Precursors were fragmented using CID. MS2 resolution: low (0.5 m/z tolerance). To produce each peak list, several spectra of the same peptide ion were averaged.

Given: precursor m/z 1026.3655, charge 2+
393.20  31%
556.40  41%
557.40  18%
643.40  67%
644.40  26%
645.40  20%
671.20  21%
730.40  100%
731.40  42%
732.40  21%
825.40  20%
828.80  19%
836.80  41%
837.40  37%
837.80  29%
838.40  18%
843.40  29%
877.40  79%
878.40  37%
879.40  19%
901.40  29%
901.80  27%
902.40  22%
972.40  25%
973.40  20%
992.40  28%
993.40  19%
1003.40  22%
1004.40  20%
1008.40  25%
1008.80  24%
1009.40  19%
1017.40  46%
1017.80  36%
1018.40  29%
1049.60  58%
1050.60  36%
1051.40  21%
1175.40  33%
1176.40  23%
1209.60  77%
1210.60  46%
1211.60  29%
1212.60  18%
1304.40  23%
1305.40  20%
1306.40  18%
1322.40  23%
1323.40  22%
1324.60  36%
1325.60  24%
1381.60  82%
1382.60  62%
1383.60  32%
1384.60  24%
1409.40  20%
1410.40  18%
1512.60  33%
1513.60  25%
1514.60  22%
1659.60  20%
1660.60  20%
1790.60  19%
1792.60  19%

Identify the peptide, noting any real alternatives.
SYEC(+57.02)MGDC(+57.02)GDFSSYMSR
Probability correct: 0.99

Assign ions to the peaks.
mz,ion
393.20,y3
556.40,y4
557.40,y4 iso1
643.40,y5
644.40,y5 iso1
671.20,b5
730.40,y6
731.40,y6 iso1
825.40,b7-H2O
836.80,y14++
843.40,b7
877.40,y7
878.40,y7 iso1
901.40,y15++
992.40,y8
993.40,y8 iso1
1003.40,b8
1017.40,parent-H2O++
1049.60,y9
1050.60,y9 iso1
1175.40,b10
1176.40,b10 iso1
1209.60,y10
1210.60,y10 iso1
1304.40,b11-H2O
1305.40,b11-H2O iso1
1322.40,b11
1323.40,b11 iso1
1324.60,y11
1325.60,y11 iso1
1381.60,y12
1382.60,y12 iso1
1409.40,b12
1410.40,b12 iso1
1512.60,y13
1513.60,y13 iso1
1659.60,b14
1660.60,b14 iso1
1790.60,b15

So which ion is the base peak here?
The ion observed at m/z 730.40 is y6. It represents the last 6 residues (SSYMSR), charge 1+.